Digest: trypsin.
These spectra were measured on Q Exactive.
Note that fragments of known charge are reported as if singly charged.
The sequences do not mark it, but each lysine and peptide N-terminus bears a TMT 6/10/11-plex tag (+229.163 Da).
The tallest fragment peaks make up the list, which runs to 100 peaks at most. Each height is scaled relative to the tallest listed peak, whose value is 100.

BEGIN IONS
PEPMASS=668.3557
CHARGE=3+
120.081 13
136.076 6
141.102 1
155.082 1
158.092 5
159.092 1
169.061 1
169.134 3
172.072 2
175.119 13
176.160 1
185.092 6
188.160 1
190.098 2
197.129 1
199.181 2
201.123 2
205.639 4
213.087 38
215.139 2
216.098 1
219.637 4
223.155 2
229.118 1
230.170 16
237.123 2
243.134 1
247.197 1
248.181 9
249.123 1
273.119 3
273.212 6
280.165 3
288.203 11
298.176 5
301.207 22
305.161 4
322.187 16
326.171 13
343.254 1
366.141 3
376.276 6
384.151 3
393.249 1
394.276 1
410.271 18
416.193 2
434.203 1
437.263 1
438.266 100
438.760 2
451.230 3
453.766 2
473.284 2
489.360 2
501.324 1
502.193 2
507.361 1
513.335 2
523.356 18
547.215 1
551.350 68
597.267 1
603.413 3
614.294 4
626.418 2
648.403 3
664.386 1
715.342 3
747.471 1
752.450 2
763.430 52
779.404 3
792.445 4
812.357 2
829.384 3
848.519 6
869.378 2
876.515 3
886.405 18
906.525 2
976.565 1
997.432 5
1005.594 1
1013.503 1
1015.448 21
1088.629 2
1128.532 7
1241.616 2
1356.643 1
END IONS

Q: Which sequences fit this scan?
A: AHLPVNESFGFTADLR
ID confidence: 0.95
Competing matches: none in contention

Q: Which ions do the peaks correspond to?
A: 175.119 y1; 288.203 y2; 779.404 y7; 1013.503 y9; 301.207 b1; 438.266 b2; 219.637 b2++; 551.350 b3; 648.403 b4; 747.471 b5; 158.092 y1-NH3; 273.212 a1; 410.271 a2; 523.356 a3; 169.134 int(PV-CO); 197.129 int(PV); 201.123 int(DL-CO); 229.118 int(DL); 249.123 int(FT); 120.081 imm(F); 230.170 cleaved tag

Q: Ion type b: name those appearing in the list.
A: b1, b2, b3, b4 and b5.

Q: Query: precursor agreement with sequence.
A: Taking 668.3564 as the calculated m/z, the error equals -1.1 ppm.